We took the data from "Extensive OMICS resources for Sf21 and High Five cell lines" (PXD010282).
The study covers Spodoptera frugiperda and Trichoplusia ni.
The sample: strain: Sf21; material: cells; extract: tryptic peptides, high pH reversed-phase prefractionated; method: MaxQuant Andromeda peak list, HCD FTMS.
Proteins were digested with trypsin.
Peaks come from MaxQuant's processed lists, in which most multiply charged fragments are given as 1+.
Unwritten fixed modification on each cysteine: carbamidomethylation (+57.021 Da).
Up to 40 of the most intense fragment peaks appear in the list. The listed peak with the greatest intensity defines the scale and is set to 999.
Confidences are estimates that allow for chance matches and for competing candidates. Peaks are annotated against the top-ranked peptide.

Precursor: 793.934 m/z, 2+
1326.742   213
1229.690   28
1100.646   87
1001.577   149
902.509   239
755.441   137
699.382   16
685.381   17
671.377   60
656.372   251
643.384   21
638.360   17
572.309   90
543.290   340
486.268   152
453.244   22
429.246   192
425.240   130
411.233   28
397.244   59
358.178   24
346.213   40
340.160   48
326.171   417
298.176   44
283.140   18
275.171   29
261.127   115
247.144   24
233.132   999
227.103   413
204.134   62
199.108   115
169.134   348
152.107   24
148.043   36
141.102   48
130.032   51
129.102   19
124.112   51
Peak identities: 204.134 = y2, 275.171 = y3, 429.246 = y5, 486.268 = y6, 543.290 = y7, 656.372 = y8, 755.441 = y9, 902.509 = y10, 1001.577 = y11, 1100.646 = y12, 1229.690 = y13, 1326.742 = y14, 261.127 = b2, 358.178 = b3, 129.102 = y1-H2O, 233.132 = a2, 199.108 = internal PE-CO, 227.103 = internal PE, 247.144 = internal VF, 283.140 = internal GPGA, 326.171 = internal PEV, 346.213 = internal VVF, 425.240 = internal PEVV, 572.309 = internal PEVVF, 671.377 = internal PEVVFV
Potential peptides:
#1 M[Oxidation]IPEVVFVLGGPGAGK (confident)
Calculated mass: 1585.8538 Da
Backbone bonds with an ion: 12 of 15
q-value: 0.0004
Protein match: UMP-CMP kinase (SFRICE_026611, A0A2H1V246)
Protein positions: 1-16
Species: Spodoptera frugiperda